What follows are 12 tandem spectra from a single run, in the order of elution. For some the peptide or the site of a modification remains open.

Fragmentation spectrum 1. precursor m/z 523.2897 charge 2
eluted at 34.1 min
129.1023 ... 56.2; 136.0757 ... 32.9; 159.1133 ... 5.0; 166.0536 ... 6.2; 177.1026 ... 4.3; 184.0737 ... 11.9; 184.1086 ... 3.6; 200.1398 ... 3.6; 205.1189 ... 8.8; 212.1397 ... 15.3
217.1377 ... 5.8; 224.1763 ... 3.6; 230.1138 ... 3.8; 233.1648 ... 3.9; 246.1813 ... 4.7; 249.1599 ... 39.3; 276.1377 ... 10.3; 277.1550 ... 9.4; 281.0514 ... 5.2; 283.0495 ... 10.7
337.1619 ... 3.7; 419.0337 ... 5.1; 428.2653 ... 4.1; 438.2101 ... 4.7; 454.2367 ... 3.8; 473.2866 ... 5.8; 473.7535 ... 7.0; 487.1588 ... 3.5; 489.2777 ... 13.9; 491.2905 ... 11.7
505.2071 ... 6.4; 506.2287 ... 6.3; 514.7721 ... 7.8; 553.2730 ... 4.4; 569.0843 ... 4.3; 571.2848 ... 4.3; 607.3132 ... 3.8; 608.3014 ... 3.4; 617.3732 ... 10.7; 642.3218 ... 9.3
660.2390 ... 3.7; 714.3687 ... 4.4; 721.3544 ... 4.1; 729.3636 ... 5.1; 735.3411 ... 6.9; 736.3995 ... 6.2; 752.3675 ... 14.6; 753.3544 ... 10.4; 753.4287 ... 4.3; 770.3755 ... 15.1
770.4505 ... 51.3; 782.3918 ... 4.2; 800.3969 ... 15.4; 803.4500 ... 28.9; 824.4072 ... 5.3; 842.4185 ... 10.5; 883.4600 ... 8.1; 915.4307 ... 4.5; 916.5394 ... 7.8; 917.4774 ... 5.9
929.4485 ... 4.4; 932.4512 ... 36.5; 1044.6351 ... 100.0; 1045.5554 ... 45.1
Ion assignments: y2 +KV = 246.1813, y8 = 917.4774, b2 +KM(+15.99) = 276.1377, b6 = 729.3636, b7 +A = 800.3969, b2-CH4SO = 212.1397, b7-CH4SO = 736.3995, b7-H2O = 782.3918, precursor-CH4SO²⁺ = 491.2905, precursor-NH3²⁺ = 514.7721
Plausible peptides:
1. KM(+15.99)PEINAKV (prob. 90%)
Probably co-isolated: YLQAHTQSV (2+, m/z 523.77): y2 = 205.1189, b2 = 277.1550, y5 = 571.2848, y6 = 642.3218, y7 = 770.3755, b7 = 842.4185, y8 = 883.4600, b8 = 929.4485

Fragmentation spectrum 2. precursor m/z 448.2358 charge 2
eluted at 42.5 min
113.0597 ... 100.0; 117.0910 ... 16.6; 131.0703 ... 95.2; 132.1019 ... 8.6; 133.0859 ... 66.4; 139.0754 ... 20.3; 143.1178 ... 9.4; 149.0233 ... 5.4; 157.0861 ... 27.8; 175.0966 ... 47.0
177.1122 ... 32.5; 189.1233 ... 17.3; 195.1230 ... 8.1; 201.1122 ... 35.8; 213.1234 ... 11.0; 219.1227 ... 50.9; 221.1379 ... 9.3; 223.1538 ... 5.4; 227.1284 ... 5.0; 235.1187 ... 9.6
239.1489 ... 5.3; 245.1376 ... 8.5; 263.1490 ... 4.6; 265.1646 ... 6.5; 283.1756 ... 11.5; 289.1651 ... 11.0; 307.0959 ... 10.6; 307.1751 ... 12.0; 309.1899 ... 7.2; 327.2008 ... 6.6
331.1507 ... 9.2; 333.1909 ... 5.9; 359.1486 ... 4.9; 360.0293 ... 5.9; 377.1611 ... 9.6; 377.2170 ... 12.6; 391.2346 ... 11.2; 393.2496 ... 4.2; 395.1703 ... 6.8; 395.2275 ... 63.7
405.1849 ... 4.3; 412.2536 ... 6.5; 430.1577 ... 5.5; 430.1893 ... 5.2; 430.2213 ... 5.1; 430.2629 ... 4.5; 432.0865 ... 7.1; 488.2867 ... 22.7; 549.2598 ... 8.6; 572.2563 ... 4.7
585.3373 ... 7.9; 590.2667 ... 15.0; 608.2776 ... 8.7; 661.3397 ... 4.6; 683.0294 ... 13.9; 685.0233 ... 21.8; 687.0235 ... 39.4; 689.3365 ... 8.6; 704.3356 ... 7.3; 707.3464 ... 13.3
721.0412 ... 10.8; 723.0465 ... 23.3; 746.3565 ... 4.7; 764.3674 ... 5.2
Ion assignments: y1 +L = 132.1019, y2 +G = 189.1233, b2 +HP = 235.1187, b6 = 608.2776, b7 +V = 707.3464, b8 +G = 764.3674, b3-H2O = 331.1507, b6-H2O = 590.2667, b7-H2O = 689.3365, b8-H2O = 746.3565
Plausible peptides:
1. HPNASTVGL (prob. 90%)

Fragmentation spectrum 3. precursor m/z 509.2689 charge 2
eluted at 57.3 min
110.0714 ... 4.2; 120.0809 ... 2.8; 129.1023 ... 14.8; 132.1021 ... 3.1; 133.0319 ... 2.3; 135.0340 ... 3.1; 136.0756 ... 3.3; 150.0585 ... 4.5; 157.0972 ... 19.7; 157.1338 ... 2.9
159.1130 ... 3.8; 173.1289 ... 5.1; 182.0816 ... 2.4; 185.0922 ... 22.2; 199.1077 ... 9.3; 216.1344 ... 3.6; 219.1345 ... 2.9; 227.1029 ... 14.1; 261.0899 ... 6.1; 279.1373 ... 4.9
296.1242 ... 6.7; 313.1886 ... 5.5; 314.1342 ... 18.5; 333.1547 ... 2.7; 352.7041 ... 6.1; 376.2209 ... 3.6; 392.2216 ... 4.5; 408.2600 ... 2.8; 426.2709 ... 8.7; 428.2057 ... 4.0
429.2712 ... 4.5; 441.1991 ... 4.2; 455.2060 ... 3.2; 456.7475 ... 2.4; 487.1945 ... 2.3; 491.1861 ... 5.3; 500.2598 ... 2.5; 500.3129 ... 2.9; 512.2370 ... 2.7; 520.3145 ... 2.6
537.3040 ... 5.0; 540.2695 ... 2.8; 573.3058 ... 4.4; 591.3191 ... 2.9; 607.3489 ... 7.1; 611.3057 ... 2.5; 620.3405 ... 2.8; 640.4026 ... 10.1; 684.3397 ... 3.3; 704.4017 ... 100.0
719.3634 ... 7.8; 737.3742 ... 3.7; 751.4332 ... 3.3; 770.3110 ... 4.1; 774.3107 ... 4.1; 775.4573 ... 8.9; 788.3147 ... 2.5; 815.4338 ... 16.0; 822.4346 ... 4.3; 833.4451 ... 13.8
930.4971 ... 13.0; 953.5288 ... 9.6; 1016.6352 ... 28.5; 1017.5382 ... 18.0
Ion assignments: y1 +L = 132.1021, y2 +M(+15.99) = 279.1373, y3 +I = 392.2216, y4 +K = 520.3145, y5 +S = 607.3489, y6 +P = 704.4017, y6²⁺ = 352.7041, y7 +E = 833.4451, y8 +P = 930.4971, b2 +SP = 185.0922, b3 +E = 314.1342, y6-CH4SO = 640.4026, y7-H2O = 815.4338, y8-H2O²⁺ = 456.7475, b3-H2O = 296.1242, b8-CH4SO = 822.4346, a2 = 157.0972, precursor-H2O²⁺ = 500.2598, int(PE-CO) = 199.1077, int(SK) = 216.1344, int(PE) = 227.1029, int(PSK) = 313.1886, int(PSKI) = 426.2709, int(PSKIM(+15.99)) = 573.3058
Plausible peptides:
1. SPEPSKIM(+15.99)L (prob. 99%)

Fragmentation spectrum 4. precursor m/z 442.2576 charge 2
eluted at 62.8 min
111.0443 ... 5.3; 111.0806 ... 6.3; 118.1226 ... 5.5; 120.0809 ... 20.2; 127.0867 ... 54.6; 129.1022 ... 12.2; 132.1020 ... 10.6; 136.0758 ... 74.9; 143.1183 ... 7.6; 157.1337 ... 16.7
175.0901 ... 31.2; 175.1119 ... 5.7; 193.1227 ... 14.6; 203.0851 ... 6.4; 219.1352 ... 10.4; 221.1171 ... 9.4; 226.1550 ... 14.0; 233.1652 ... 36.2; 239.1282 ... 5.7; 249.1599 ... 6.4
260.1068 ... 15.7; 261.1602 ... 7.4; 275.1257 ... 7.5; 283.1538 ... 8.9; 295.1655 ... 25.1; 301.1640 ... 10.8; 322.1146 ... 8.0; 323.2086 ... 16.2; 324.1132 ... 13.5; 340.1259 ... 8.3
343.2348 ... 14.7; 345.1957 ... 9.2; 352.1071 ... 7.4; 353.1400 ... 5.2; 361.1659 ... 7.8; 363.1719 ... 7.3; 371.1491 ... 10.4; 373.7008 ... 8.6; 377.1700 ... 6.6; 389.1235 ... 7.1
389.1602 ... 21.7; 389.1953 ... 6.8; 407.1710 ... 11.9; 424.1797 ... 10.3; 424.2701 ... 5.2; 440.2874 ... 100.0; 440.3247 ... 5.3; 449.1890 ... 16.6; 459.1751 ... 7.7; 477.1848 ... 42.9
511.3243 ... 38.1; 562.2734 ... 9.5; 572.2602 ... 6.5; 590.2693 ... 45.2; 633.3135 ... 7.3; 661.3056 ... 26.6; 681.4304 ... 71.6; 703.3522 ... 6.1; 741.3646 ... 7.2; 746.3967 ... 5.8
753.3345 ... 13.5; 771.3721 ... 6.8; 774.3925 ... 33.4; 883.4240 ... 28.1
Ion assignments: y3 +PKV = 343.2348, y4 +P = 440.2874, y5 +A = 511.3243, y7 +GI = 681.4304, b2 +AM = 203.0851, b3 +G = 260.1068, a2 = 175.0901, int(PPK) = 323.2086
Plausible peptides:
1. AMGIAPPKV (prob. 99%)

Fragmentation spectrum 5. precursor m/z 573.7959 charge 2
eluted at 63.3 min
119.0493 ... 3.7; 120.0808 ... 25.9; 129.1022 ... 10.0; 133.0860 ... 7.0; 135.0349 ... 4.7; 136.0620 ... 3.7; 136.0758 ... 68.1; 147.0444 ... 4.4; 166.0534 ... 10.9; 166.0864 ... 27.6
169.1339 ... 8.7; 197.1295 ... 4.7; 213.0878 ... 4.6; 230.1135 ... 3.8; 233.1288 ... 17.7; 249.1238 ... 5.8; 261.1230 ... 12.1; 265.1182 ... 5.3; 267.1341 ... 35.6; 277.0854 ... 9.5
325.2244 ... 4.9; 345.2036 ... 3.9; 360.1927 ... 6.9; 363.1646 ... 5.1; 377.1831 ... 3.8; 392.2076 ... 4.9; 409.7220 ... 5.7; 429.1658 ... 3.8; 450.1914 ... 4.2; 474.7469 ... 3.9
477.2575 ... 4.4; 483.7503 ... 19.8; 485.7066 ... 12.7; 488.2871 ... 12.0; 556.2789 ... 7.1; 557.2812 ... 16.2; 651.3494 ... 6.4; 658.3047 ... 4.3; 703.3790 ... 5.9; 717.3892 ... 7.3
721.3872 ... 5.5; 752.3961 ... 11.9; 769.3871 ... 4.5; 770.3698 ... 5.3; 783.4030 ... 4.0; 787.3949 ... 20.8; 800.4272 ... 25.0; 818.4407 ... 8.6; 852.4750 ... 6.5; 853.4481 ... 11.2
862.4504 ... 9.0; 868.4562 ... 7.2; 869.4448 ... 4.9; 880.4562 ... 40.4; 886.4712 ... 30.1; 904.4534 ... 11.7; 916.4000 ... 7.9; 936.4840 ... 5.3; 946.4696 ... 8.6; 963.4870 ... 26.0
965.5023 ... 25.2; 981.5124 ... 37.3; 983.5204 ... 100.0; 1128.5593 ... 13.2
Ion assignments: y1 +F = 166.0864, y2 +T = 267.1341, y6 = 787.3949, y7 +V = 886.4712, y8 +P = 983.5204, b2 +YP = 261.1230, b3 +V = 360.1927, b4 +K = 488.2871, b5 +Y = 651.3494, b6 +T = 752.3961, b7 +Q = 880.4562, b8 +T = 981.5124, y2-H2O = 249.1238, y3-H2O = 377.1831, y6-H2O = 769.3871, y6-NH3 = 770.3698, y7-H2O = 868.4562, y7-NH3 = 869.4448, y8-H2O = 965.5023, y8-NH3²⁺ = 483.7503, b7-H2O = 862.4504, b8-H2O = 963.4870, a2 = 233.1288, int(PV-CO) = 169.1339, int(PV) = 197.1295, int(TQ) = 230.1135, int(YT) = 265.1182, int(PVK) = 325.2244, int(PVKYTQ) = 717.3892, imm F = 120.0808, imm Y = 136.0758
Plausible peptides:
1. YPVKYTQTF (prob. 99%)

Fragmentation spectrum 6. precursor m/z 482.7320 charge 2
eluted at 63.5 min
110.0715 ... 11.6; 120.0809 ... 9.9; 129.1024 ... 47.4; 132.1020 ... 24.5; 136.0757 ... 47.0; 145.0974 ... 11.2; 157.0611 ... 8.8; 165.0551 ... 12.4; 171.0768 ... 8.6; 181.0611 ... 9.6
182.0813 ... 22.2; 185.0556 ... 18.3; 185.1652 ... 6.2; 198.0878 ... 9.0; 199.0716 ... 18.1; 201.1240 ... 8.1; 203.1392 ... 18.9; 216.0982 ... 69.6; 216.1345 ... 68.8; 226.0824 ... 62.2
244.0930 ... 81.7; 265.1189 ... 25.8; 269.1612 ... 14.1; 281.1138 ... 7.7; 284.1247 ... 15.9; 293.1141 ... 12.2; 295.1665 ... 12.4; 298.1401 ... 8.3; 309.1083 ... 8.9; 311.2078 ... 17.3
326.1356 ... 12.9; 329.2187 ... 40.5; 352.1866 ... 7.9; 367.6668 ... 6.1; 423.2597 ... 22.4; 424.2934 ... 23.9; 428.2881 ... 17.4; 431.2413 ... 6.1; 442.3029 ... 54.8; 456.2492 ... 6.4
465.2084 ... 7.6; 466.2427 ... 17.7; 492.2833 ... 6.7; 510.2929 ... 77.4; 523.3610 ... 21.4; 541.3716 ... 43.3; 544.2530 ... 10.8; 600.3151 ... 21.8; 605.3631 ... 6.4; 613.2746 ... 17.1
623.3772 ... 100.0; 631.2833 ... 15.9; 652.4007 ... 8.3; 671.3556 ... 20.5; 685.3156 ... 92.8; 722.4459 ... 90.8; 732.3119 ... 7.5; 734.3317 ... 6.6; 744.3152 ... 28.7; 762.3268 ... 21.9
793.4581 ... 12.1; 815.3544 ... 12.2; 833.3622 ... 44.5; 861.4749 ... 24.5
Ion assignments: y1 +L = 132.1020, y2 +A = 203.1392, b5 = 544.2530, b6 +S = 631.2833, b7 +M = 762.3268, b8 +A = 833.3622, b6-H2O = 613.2746, b7-H2O = 744.3152, b8-H2O = 815.3544, a2 = 145.0974, a7 = 734.3317, imm H = 110.0715, imm F = 120.0809
Plausible peptides:
1. TAFHSSMAL (prob. 90%)
Probably co-isolated: NEVISKLY (2+, m/z 483.27): y1 = 182.0813, b2 = 244.0930, y2 = 295.1665, y3 = 423.2597, b4 = 456.2492, y4 = 510.2929, y5 = 623.3772, y6 = 722.4459

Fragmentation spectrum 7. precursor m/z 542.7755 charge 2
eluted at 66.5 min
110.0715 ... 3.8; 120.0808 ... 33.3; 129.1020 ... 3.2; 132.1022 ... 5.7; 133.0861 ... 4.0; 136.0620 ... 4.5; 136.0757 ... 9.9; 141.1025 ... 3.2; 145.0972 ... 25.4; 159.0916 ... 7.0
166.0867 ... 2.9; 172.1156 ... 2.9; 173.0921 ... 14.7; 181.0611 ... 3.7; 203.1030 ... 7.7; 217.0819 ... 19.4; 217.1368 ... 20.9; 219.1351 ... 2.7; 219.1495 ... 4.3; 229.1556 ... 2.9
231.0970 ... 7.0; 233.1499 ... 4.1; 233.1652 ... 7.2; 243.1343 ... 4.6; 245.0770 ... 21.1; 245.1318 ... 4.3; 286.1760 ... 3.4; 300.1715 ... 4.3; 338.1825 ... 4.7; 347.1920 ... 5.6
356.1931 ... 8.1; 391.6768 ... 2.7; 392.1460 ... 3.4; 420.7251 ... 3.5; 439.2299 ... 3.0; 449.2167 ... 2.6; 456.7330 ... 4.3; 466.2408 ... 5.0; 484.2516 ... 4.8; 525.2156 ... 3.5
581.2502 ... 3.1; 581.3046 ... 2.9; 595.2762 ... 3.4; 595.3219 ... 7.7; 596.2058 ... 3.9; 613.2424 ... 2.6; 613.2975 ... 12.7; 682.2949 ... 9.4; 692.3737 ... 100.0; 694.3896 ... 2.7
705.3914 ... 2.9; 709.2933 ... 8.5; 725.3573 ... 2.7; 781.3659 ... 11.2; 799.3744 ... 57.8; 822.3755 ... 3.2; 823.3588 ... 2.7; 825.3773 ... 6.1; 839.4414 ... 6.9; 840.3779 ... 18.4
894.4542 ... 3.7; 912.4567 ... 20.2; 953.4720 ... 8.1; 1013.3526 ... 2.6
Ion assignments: y2 +TV = 219.1351, y3 +H = 356.1931, y4 +Q = 484.2516, y5 +E = 613.2975, y6 +W = 799.3744, y7 +I = 912.4567, y7²⁺ = 456.7330, b2 +TA = 173.0921, b3 +I = 286.1760, y3-H2O = 338.1825, y4-H2O = 466.2408, y6-H2O = 781.3659, y6-NH3²⁺ = 391.6768, y7-H2O = 894.4542, a2 = 145.0972, int(WEQH) = 581.2502, imm H = 110.0715, imm W = 159.0916
Plausible peptides:
1. TAIWEQHTV (prob. 99%)
Probably co-isolated: DEFPGVRTY (2+, m/z 542.26): b2 = 245.0770, b3 = 392.1460, y3 = 439.2299, y5 = 595.3219, y6 = 692.3737, y7 = 839.4414

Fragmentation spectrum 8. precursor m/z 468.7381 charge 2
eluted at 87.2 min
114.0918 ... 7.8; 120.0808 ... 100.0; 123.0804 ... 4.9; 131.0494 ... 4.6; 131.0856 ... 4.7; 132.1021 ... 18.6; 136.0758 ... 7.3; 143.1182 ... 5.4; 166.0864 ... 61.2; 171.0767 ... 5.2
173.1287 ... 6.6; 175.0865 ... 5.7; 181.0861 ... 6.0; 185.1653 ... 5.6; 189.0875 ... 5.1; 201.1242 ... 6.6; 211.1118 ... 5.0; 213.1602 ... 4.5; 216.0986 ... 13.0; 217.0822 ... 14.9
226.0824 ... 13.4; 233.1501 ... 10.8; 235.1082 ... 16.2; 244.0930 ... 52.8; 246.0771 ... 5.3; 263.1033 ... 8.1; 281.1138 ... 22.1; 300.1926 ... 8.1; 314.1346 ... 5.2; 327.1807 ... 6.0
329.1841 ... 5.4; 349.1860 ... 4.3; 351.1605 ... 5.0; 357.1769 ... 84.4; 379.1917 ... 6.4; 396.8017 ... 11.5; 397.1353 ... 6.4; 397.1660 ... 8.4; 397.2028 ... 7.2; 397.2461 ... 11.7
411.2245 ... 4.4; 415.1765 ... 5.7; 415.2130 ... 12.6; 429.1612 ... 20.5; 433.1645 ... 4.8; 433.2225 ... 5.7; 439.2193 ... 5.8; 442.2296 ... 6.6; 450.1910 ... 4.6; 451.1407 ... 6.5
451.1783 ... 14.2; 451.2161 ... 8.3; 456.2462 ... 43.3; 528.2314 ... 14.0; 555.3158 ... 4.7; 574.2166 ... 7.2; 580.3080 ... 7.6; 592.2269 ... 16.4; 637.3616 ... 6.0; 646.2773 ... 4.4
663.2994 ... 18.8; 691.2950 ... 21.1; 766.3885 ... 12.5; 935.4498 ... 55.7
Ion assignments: y1 +F = 166.0864, y2 +D = 281.1138, b2 +NE = 244.0930, b3 +I = 357.1769, b4 +V = 456.2462, b5 +V = 555.3158, y2-H2O = 263.1033, b2-H2O = 226.0824, b4-NH3 = 439.2193, a2 = 216.0986, a3 = 329.1841, int(VT-CO) = 173.1287, int(IV-CO) = 185.1653, int(TD-CO) = 189.0875, int(VT) = 201.1242, int(IV) = 213.1602, int(TD) = 217.0822, int(VVT) = 300.1926, imm F = 120.0808
Plausible peptides:
1. NEIVVTDF (prob. 95%)

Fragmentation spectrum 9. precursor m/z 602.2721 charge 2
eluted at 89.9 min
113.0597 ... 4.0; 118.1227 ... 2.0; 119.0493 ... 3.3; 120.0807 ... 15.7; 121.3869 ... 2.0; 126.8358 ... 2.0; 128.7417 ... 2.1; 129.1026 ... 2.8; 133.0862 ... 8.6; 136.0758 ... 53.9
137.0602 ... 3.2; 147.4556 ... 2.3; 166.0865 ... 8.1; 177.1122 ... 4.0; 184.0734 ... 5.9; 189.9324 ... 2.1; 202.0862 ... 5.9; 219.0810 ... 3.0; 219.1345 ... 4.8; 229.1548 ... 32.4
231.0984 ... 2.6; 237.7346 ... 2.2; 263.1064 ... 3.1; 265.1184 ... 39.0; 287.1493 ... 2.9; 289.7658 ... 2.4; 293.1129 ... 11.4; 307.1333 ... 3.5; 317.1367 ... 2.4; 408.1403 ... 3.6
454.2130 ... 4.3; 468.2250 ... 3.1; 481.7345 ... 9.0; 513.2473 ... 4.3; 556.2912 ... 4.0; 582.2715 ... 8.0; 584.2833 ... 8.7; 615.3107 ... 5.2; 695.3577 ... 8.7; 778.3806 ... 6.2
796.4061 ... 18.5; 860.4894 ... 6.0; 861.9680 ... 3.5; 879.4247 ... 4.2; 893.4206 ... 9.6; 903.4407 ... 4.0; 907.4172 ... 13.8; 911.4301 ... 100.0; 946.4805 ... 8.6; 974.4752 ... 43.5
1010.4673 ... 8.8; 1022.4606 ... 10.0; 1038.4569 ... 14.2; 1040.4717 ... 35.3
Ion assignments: y1 +F = 166.0865, y4 +REM = 582.2715, y5 +L = 695.3577, y6 +T = 796.4061, y7 +D = 911.4301, y8 +E = 1040.4717, b2 +YE = 293.1129, b3 +D = 408.1403, b6 +TLR = 778.3806, b7 +E = 907.4172, b7²⁺ = 454.2130, b8 +M = 1038.4569, y7-H2O = 893.4206, y8-H2O = 1022.4606, a2 = 265.1184, a7 = 879.4247, a8 = 1010.4673, imm F = 120.0807, imm Y = 136.0758
Plausible peptides:
1. YEDTLREMF (prob. 99%)

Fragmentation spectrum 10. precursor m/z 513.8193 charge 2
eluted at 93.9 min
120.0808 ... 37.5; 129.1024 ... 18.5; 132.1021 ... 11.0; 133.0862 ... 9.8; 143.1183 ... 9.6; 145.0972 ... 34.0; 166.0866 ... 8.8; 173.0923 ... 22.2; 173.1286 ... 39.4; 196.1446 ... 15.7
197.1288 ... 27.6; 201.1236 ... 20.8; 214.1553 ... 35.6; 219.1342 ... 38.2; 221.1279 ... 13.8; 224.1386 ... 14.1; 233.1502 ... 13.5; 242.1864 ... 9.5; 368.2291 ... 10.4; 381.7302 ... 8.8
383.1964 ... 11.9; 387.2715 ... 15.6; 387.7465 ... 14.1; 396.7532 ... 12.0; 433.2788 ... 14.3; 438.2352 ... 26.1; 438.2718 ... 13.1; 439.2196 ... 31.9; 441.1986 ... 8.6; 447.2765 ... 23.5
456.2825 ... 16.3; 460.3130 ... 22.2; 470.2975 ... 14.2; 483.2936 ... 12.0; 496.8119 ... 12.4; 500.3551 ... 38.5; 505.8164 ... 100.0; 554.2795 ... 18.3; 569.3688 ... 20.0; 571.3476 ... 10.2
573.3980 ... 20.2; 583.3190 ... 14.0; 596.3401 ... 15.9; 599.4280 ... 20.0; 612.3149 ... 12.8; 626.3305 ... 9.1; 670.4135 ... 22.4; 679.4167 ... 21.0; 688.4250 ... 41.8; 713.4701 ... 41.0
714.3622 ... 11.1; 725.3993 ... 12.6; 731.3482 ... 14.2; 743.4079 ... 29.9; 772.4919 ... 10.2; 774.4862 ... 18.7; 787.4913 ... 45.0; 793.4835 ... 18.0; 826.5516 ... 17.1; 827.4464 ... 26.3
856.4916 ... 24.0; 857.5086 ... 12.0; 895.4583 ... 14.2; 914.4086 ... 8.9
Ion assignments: y1 +L = 132.1021, y3 +VR = 387.2715, y4 +I = 500.3551, y5 +V = 599.4280, y6 +N = 713.4701, y7 +L = 826.5516, a2 = 173.0923
Plausible peptides:
1. EALNVIVRL (prob. 90%)

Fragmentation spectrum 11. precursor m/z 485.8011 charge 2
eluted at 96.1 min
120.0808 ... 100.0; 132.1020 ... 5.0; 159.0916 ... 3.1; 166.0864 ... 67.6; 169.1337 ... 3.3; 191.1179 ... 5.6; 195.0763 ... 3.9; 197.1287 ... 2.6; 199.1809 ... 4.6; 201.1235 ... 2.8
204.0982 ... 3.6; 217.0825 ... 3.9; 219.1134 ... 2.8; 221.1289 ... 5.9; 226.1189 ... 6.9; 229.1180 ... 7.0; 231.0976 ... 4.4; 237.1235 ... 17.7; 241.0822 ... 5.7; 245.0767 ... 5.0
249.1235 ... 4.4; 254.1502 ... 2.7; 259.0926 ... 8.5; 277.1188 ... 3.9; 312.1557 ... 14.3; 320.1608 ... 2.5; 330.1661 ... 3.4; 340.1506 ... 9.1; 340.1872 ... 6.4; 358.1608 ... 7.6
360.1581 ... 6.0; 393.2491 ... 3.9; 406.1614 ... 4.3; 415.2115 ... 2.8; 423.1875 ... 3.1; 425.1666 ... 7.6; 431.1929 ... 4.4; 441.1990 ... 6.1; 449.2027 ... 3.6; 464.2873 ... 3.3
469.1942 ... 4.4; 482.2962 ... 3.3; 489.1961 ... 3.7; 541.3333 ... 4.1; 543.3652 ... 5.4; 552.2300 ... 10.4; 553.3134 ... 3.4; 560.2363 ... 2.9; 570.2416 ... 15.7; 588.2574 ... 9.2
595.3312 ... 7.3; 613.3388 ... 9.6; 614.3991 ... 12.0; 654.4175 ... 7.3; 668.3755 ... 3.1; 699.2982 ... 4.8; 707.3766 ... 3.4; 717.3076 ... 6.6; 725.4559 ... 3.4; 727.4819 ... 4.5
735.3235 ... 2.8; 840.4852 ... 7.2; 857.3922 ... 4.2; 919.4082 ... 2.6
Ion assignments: y1 +I = 132.1020, b2 +DL = 229.1180, b5 +KIA = 541.3333, b6 +I = 654.4175, b7 +A = 725.4559, b3-NH3 = 340.1872, a2 = 201.1235
Plausible peptides:
1. DLKIAIANI (prob. 40%)
2. VTNLLIANL (prob. 40%)
3. KLGEILANL (prob. 5%)
The fragments do not clearly separate these candidates.
Probably co-isolated: DELAALRAL (2+, m/z 486.28): b2 = 245.0767, b3 = 358.1608, y5 = 543.3652, y6 = 614.3991, y7 = 727.4819

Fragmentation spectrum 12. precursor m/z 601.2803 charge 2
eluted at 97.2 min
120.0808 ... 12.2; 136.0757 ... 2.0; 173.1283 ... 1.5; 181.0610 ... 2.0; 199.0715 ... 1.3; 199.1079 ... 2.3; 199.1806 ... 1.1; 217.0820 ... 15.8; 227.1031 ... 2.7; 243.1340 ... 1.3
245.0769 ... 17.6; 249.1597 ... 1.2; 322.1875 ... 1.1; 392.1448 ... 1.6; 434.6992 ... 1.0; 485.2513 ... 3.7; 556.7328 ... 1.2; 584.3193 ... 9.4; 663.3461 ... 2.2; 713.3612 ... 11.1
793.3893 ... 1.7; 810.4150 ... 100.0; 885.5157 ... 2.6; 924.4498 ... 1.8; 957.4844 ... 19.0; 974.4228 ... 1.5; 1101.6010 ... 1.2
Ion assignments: y2 +RF = 322.1875, y3 +Y = 485.2513, y4 +V = 584.3193, y5 +E = 713.3612, y6 +P = 810.4150, y7 +F = 957.4844, b2 +DE = 245.0769, b3 +F = 392.1448, y6-NH3 = 793.3893, a2 = 217.0820, int(PE-CO) = 199.1079, int(PE) = 227.1031, imm F = 120.0808, imm Y = 136.0757
Plausible peptides:
1. DEFPEVYRF (prob. 99%)

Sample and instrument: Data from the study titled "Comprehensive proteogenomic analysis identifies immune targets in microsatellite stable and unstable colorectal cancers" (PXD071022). The sample under study is from Homo sapiens. Conditions of this sample: material: primary tumor tissue (rectum); clinical group: rectum adenocarcinoma; extract: HLA class I peptides (W6/32 immunoprecipitation). The peptides were not produced by a protease digestion step. The instrument was Orbitrap Ascend.